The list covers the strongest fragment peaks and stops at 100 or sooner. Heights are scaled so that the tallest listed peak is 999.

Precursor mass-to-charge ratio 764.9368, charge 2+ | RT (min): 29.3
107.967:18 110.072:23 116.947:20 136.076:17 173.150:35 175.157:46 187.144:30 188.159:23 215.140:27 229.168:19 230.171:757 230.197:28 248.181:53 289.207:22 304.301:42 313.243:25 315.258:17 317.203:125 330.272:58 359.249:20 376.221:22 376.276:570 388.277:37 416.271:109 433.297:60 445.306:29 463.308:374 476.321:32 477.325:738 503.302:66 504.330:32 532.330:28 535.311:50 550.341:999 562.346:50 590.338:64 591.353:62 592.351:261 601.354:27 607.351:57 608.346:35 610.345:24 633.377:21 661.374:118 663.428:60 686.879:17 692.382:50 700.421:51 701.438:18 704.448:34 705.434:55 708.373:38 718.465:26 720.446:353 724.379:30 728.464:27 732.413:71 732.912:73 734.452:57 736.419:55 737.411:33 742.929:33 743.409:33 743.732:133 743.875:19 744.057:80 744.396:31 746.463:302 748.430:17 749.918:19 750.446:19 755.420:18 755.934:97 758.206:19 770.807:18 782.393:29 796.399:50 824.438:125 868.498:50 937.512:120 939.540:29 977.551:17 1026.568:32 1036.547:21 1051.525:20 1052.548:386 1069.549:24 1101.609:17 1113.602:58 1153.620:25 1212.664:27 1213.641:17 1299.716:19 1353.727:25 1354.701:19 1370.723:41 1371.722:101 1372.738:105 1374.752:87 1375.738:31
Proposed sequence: (tmt)-SVSSAYIN(deam)TK(tmt)
P(correct): 99%
PTMs: a TMT 6/10/11-plex tag on the N-terminus, deamidation on N8 and a TMT 6/10/11-plex tag on K10 | Chemical formula: C62[13C]8H115N13[15N]2O22 | Precursor error: +2.6 ppm | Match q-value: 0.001 | Species: Rattus norvegicus
Peak assignments:
m/z 230.171: whole tag
m/z 477.325: y2
m/z 376.276: y1
m/z 1052.548: b8
m/z 592.351: y3
m/z 317.203: b1
m/z 824.438: b6
m/z 937.512: b7
m/z 661.374: b5
m/z 416.271: b2
m/z 755.934: p-H2O^2
m/z 503.302: b3
m/z 590.338: b4
m/z 1113.602: y8
m/z 705.434: y4
m/z 868.498: y5
m/z 388.277: a2
m/z 1026.568: y7
m/z 939.540: y6
m/z 1212.664: y9
m/z 289.207: a1
m/z 633.377: a5
m/z 359.249: y1-NH3
m/z 136.076: immonium Y

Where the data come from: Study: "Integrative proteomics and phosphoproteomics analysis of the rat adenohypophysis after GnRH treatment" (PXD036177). The sample was taken from Rattus norvegicus. Sample conditions: material: adenohypophysis; multiplexed conditions: negative control and GnRH (gonadorelin) treated. Cleavage enzyme: trypsin. Instrument and fragmentation method: Q Exactive HF, HCD.